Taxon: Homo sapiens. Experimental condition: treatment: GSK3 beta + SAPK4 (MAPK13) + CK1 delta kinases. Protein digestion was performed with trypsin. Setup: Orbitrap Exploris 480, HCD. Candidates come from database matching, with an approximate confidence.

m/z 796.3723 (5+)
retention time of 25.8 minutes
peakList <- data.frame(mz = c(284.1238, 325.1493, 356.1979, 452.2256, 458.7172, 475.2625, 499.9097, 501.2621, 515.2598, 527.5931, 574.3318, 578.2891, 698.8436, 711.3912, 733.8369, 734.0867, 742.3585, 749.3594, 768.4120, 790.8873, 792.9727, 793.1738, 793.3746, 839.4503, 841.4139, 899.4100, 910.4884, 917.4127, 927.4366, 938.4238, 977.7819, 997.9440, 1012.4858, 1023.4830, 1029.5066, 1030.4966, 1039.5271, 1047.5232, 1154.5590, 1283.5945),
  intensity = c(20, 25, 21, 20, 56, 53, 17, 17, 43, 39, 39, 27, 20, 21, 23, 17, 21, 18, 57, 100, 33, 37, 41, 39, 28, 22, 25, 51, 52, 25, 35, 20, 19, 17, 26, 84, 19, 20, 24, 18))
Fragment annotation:
475.26	y4
574.33	y5 +V
711.39	y6 +H
356.20	y6++
768.41	y7 +G
839.45	y8 +A
910.49	y9 +A
1039.53	y10 +E
1154.56	y11 +D
1283.59	y12 +E
698.84	y13++ +L
742.36	y14++ +S
790.89	y15++ +P
527.59	y15+++
841.41	y16++ +T
927.44	y18++ +GD
1012.49	y20++ +GI
749.36	y22+++ +E[+21.9819]A
977.78	y29+++
1047.52	b10
325.15	b4-NH3
452.23	b5-H2O
917.41	b9-NH3
458.72	b9-H2O++
1029.51	b10-H2O
1030.50	b10-NH3
515.26	b10-H2O++
793.37	b16-H2O++
997.94	b20-NH3++
792.97	parent-NH3^5
284.12	internal-PEG
793.17	parent-NH3^5 13C
Candidate: QAAAQPHTEIPEGTTAEEAGIGDTPSLEDEAAGHVTQAR and a sodium ion in place of a proton (+21.982 Da), position not fixed by the fragments - tentative
Observed mass: 3976.825 Da